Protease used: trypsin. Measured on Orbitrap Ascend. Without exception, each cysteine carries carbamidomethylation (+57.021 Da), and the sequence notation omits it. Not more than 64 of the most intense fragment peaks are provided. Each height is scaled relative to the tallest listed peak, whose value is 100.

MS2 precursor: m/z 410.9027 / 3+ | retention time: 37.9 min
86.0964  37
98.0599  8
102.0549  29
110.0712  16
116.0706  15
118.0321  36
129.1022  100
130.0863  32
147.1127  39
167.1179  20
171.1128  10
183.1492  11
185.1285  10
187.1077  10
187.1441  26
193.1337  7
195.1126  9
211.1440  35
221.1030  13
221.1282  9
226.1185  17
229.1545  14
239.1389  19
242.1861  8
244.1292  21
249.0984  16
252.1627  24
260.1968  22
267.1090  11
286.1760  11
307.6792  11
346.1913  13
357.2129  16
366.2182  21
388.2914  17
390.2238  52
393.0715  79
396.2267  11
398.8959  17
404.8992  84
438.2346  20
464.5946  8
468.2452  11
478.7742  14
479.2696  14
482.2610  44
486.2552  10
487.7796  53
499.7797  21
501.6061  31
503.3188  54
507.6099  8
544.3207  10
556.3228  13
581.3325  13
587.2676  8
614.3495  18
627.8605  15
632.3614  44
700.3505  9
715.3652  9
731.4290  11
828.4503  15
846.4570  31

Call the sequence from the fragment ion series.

The precursor at m/z 410.9027 with charge 3+ has a neutral mass of 1229.686 Da.

The y series is read from the C-terminus and starts from water plus a proton (19.018):
y1 147.1127: +128.0949 = K
y2 260.1968: +113.0841 = L/I
y3 388.2914: +128.0946 = K
y4 503.3188: +115.0274 = D
y5 632.3614: +129.0426 = E
y6 731.4290: +99.0676 = V
y7 846.4570: +115.0280 = D
From the last y ion to the intact peptide (MH+): 384.24 = an unresolved gap

Combined: [gap 384.24]DVEDKLK. These steps give only the mass of each gap. I and L are not distinguished.

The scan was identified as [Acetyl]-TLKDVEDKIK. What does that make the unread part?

The gap of 384.24 is [Acetyl]-TLK, calculated 384.237.
Whole peptide: calculated 1229.687 Da, measured 1229.686.

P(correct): 90%
Fragment annotation:
mz,ion
129.1022,y1-H2O
404.8992,prec-H2O³⁺
503.3188,y4
487.7796,y8²⁺
482.2610,b4-H2O
632.3614,y5
147.1127,y1
86.0964,imm. L/I
130.0863,y1-NH3
846.4570,y7
102.0549,imm. E
252.1627,y4²⁺
260.1968,y2
244.1292,int. KD
366.2182,y6²⁺
239.1389,b2-H2O
614.3495,y5-H2O
388.2914,y3
357.2129,y6-H2O²⁺
116.0706,a1
828.4503,y7-H2O
229.1545,a2
479.2696,y8-NH3²⁺
478.7742,y8-H2O²⁺
581.3325,b5-H2O
731.4290,y6
307.6792,y5-H2O²⁺
544.3207,y9²⁺
486.2552,b8²⁺
242.1861,y2-H2O